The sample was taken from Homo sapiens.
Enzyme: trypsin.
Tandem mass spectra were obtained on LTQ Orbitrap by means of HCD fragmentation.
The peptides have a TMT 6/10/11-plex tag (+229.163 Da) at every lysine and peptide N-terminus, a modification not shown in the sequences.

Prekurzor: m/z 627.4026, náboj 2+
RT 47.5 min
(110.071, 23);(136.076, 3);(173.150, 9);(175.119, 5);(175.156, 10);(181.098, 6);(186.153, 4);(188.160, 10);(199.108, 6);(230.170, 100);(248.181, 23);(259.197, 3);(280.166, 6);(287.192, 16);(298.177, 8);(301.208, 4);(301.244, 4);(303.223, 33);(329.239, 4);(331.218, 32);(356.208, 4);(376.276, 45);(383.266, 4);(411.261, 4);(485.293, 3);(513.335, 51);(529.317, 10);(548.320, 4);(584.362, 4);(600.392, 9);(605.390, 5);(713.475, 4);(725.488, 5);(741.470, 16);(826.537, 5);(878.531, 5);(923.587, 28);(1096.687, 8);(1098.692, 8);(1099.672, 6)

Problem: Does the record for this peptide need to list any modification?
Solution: No, nothing to report.

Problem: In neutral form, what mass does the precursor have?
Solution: 1252.791 Da, the result of (m/z minus 1.00728) times 2.

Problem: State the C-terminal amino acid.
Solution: Lysine, K.

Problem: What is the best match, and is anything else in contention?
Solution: TPTVIHK
Confidence: highly likely, 95%
Also possible: -

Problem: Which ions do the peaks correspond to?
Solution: 110.071 (imm(H)); 181.098 (int PT-H2O); 199.108 (int PT); 230.170 (intact tag); 280.166 (int PTV-H2O); 298.177 (int PTV); 303.223 (a1); 331.218 (b1); 376.276 (y1); 411.261 (int PTVI); 513.335 (y2); 529.317 (b3); 548.320 (int PTVIH); 713.475 (a5); 725.488 (y4); 741.470 (b5); 826.537 (y5); 878.531 (b6); 923.587 (y6)

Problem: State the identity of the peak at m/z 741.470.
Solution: Assignment for m/z 741.470: b5, i.e. the first 5 residues (TPTVI), charge 1+.